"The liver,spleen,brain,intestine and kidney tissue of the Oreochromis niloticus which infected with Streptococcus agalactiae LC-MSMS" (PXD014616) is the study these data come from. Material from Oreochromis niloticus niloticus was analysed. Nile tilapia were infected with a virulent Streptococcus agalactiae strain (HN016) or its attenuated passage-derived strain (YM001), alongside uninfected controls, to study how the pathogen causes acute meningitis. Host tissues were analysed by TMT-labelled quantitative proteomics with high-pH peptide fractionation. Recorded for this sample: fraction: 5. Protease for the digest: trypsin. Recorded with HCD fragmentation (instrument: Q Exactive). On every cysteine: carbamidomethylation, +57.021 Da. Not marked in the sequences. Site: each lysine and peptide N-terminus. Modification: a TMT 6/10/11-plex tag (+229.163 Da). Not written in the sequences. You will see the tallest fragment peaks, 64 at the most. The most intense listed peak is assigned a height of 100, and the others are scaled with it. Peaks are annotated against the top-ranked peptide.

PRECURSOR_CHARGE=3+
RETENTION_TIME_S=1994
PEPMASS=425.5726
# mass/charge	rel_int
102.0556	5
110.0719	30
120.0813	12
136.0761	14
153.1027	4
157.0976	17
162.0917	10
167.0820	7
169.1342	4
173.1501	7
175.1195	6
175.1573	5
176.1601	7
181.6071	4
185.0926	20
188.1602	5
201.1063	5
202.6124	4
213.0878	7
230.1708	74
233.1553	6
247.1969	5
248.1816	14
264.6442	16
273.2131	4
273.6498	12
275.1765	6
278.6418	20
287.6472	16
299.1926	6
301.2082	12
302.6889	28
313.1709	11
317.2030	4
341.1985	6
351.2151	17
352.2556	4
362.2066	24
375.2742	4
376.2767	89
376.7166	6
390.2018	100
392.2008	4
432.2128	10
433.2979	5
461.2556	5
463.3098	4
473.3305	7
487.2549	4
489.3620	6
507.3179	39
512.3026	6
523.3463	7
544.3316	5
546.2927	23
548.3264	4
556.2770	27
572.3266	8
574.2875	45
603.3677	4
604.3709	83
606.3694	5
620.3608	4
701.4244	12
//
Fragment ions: 390.20 is b1 | 376.28 is y1 | 604.37 is y3 | 230.17 is intact tag | 574.29 is b3 | 507.32 is y2 | 302.69 is y3^2 | 556.28 is b3-H2O | 362.21 is a1 | 546.29 is a3 | 185.09 is PS internal | 157.10 is PS-CO internal | 351.22 is y4^2 | 701.42 is y4 | 167.08 is PS-H2O internal | 487.25 is b2
Hits:
  CPSPPMK (very strong)
Precursor mass error: +2.4 ppm | Explained intensity: 63% | Bond coverage: 6 of 6 | Protein: Palmitoyl-protein thioesterase 1 (PPT1, I3K7T1) | Location: 125-131 | Species: Oreochromis niloticus | Measured neutral mass: 1273.696 Da | Order not shown by the fragments: none